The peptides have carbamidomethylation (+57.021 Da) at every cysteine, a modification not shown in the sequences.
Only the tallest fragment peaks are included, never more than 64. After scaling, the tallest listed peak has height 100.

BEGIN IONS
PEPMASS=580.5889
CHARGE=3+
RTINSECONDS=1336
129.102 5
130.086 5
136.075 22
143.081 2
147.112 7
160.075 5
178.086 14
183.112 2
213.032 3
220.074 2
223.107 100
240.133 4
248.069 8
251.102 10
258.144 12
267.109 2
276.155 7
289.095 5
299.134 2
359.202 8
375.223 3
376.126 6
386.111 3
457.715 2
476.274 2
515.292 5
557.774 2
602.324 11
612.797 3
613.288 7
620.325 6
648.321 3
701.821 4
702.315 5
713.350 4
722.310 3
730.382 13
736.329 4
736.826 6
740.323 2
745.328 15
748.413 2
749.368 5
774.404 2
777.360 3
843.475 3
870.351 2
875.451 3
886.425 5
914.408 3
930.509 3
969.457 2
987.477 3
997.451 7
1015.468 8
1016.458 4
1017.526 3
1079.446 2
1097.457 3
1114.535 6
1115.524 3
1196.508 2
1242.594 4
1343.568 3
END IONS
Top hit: SYSCQVT[Formyl]HEGSTVEK
Est. probability: 0.65
Alternative assignments: SYSCQVTHEGS[Formyl]TVEK 0.20
Annotation under the best match:
129.102: y1-H2O
130.086: y1-NH3
136.075: Imm-Y
147.112: y1
220.074: internal SC-CO
223.107: a2
248.069: internal SC
251.102: b2
258.144: y2-H2O
267.109: internal T[Formyl]H
276.155: y2
289.095: internal CQ
375.223: y3
376.126: internal SCQ
476.274: y4
557.774: y10(2+)
612.797: y11-H2O(2+)
613.288: y11-NH3(2+)
620.325: y6
701.821: y12(2+)
736.329: y13-H2O(2+)
736.826: y13-H2O(2+) iso1
745.328: y13(2+)
749.368: y7
886.425: y8
997.451: y9-H2O
1015.468: y9
1114.535: y10
1242.594: y11

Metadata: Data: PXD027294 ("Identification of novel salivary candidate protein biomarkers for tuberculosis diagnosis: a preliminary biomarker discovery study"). Organism of origin: Homo sapiens. Experimental condition: material: saliva. The digestion used trypsin. Mass spectrometer: Q Exactive. Fragmentation method: HCD.